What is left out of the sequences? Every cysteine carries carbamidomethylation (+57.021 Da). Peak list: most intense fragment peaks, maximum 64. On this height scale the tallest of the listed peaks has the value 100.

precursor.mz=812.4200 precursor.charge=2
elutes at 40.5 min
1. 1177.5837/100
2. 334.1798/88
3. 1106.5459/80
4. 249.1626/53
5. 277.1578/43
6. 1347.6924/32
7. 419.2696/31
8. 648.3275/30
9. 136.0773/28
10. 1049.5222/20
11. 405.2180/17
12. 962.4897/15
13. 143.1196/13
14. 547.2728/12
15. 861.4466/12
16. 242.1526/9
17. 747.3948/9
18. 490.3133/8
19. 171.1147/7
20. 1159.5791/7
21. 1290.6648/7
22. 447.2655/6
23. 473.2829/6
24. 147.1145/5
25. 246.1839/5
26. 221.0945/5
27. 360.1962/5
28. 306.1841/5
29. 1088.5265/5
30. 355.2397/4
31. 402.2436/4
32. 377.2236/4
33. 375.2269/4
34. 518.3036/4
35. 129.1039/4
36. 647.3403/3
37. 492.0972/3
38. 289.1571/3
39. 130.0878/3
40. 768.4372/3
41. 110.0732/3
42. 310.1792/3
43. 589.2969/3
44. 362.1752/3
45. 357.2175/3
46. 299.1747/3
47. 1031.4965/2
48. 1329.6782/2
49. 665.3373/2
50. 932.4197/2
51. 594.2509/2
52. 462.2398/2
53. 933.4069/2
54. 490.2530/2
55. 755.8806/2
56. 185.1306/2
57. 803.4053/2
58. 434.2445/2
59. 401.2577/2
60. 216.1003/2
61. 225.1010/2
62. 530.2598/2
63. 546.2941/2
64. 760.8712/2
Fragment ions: {"147.11": "y1", "246.18": "y2", "375.23": "y3", "490.25": "y4", "547.27": "y5", "648.33": "y6", "747.39": "y7", "861.45": "y8", "962.49": "y9", "1049.52": "y10", "1106.55": "y11", "1177.58": "y12", "589.30": "y12^2", "1290.66": "y13", "1347.69": "y14", "755.88": "y15^2", "277.16": "b2", "334.18": "b3", "447.27": "b4", "518.30": "b5", "129.10": "y1-H2O", "130.09": "y1-NH3", "357.22": "y3-H2O", "1088.53": "y11-H2O", "1159.58": "y12-H2O", "1329.68": "y14-H2O", "665.34": "y14-H2O^2", "249.16": "a2", "306.18": "a3", "419.27": "a4", "143.12": "int GI-CO", "171.11": "int GI", "185.13": "int IA", "216.10": "int TN", "221.09": "int YG", "242.15": "int GIA", "299.17": "int GIAG", "405.22": "int YGIA", "136.08": "Y immonium"}
Rank 1: LYGIAGSTNVTGDQ[Deamidated]VK (0.99)
PTMs: deamidation on Q14
Precursor mass error: +6.3 ppm
Observed mass: 1622.825 Da
Order taken from the database: none

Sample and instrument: The sample derives from Homo sapiens. Tandem mass spectra were obtained by HCD.